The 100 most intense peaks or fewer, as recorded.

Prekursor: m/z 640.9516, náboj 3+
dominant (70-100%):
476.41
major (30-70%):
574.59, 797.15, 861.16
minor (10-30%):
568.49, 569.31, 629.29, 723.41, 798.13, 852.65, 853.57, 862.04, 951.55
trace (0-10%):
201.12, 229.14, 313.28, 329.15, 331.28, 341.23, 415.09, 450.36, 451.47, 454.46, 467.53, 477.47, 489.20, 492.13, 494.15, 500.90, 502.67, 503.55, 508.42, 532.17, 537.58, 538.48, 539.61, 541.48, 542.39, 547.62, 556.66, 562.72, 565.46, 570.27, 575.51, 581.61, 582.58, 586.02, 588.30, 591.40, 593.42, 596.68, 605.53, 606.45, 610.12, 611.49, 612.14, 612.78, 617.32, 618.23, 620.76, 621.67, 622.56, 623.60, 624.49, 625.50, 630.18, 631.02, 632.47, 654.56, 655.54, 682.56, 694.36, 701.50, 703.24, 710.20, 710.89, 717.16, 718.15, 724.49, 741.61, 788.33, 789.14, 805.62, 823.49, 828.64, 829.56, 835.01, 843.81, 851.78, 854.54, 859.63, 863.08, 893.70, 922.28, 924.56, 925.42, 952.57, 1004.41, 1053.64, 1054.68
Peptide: AEQC(+57.02)C(+71.04)EETASSISLHGK, probability 90%
Modified residues: carbamidomethylation on C4 and propionamide on C5
Chemical formula: C76H125N23O31S2
Monoisotopic mass: 1919.8353 Da
Precursor error: -1.2 ppm
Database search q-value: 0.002
Observed mass: 1919.833 Da
Order not fixed by the main ion series: A1-E2, C5-E6, T8-A9, S11-I12, S13-H15, G16-K17
Annotation:
574.59,y15+++
861.16,y15++
797.15,y14++
568.49,y15-H2O+++
723.41,y7-H2O+
717.16,y13++
828.64,y8+
201.12,b2+
329.15,b3+
541.48,y5+
500.90,y10++
829.56,y8+ iso1
741.61,y7+
565.46,y11++
859.63,b15++

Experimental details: Species: Homo sapiens. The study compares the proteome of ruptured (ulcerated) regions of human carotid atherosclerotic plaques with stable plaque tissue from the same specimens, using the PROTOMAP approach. 100 µg protein extract separated on 10% SDS-PAGE; each lane cut into 22 bands, in-gel trypsin digestion; label-free LC-MS/MS on LTQ or LTQ Orbitrap Velos. Conditions of this sample: material: carotid atherosclerotic plaque tissue; clinical group: carotid atherosclerosis; method: SDS-PAGE in-gel tryptic digest, label-free LC-MS/MS; fraction: gel band 8. The protease here was trypsin. Which fragmentation method? CID. Fragment tolerance: 0.5 m/z.